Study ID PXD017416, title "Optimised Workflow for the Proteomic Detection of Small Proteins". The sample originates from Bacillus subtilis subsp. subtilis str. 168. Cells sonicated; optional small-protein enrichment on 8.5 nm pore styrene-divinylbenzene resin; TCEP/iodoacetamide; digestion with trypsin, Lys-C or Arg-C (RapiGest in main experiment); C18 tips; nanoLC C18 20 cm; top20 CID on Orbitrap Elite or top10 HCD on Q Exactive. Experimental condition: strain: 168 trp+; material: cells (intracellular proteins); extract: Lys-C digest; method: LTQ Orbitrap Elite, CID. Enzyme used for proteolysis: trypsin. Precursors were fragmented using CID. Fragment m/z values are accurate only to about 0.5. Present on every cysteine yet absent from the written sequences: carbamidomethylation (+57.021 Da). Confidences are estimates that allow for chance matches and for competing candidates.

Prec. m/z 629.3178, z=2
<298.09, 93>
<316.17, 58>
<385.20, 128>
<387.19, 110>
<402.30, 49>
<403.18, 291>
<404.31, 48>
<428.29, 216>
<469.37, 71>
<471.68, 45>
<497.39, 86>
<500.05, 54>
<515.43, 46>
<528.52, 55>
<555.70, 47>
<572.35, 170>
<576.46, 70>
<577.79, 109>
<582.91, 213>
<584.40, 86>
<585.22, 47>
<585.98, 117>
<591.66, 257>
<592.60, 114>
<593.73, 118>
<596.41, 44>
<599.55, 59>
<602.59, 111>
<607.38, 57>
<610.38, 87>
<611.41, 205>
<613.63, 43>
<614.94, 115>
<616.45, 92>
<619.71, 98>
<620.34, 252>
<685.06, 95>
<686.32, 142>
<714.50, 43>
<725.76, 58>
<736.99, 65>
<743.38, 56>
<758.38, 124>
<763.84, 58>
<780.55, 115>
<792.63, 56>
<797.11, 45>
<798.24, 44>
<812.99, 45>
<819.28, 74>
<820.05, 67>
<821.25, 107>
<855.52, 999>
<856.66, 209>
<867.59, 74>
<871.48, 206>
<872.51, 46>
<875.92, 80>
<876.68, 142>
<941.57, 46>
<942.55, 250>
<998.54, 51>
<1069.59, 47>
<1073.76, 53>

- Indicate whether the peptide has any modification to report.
  Nope.

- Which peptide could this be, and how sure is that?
  SPMSPWGKPTLG
Certainty: 99%

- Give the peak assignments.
  b3-H2O 298.09, b3 316.17, b4-H2O 385.20, y4 387.19, b4 403.18, b4 isotope 404.31, y8^2+ 428.29, y5-H2O 497.39, y5 515.43, y6 572.35, y11^2+ 585.98, p-H2O^2+ 620.34, b6 686.32, b7 743.38, y7 758.38, y8 855.52, y8 isotope 856.66, b8 871.48, b8 isotope 872.51, y9 942.55, b10 1069.59

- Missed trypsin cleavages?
  No, none.

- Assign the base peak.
  m/z: 855.52 | Ion: y8 | Description: the last 8 residues (PWGKPTLG), charge 1+